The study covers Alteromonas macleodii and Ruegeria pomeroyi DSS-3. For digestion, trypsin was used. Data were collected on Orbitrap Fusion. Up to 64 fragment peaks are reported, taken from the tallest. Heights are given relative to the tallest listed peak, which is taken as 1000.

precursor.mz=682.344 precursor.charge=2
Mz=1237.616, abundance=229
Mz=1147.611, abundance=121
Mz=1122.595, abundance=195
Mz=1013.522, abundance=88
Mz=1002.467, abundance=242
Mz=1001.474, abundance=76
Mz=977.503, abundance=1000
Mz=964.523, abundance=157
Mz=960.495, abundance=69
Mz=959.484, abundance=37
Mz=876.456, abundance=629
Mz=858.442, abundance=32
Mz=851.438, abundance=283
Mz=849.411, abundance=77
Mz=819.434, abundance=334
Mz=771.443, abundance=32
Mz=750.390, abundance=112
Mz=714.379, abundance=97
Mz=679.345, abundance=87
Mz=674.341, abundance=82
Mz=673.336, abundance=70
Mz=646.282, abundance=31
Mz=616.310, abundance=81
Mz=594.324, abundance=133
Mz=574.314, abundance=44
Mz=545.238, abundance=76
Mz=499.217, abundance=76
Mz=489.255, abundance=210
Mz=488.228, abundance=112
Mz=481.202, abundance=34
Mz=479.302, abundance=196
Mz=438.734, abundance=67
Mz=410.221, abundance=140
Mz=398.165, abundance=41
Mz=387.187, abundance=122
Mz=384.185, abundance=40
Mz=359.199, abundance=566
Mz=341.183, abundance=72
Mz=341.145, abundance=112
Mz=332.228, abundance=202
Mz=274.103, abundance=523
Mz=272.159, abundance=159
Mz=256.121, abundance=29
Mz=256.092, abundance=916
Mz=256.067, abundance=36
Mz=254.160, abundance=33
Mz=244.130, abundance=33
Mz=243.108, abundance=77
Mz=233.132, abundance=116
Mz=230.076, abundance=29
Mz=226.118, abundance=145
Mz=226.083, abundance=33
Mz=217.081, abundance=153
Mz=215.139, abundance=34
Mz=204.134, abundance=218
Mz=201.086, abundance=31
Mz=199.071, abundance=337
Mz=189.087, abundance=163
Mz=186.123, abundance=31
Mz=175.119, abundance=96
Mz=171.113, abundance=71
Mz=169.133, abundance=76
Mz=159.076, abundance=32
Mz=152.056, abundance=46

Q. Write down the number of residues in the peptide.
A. Peptide length = 13 residues.

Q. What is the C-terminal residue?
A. Lysine, i.e. K.

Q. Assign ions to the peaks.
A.
- y2+ +GK, 204.13
- y3+ +K, 332.23
- y4+ +F, 479.30
- y5+ +D, 594.32
- y7+ +PQ, 819.43
- y7++, 410.22
- y8+ +G, 876.46
- y8++, 438.73
- y9+ +T, 977.50
- y9++, 489.26
- y11+ +GI, 1147.61
- y11++, 574.31
- b2+ +DT, 217.08
- b3+ +G, 274.10
- b4+ +I, 387.19
- y2-H2O+, 186.12
- y8-H2O+, 858.44
- b2-H2O+, 199.07
- b3-H2O+, 256.09
- a2+, 189.09
- precursor-H2O++, 673.34
- TG internal, 159.08
- GI internal, 171.11
- IT internal, 215.14
- PQ internal, 226.12
- TGI internal, 272.16
- PQD internal, 341.15
- TGPQ internal, 384.19
- GPQD internal, 398.17
- PQDFK internal, 616.31

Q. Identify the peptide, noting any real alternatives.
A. DTGITGPQDFKGK - 0.99

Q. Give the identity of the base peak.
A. Identity of m/z 977.503: y9+ - the last 9 residues (TGPQDFKGK), charge 1+.

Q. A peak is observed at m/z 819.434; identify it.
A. The signal at m/z 819.434 corresponds to y7+, namely the last 7 residues (PQDFKGK), charge 1+.

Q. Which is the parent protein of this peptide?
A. Thiamine pyrimidine synthase (SPO1788, Q5LSI0, Ruegeria pomeroyi), residues 151 to 163.

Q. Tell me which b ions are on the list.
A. b2, b3 and b4.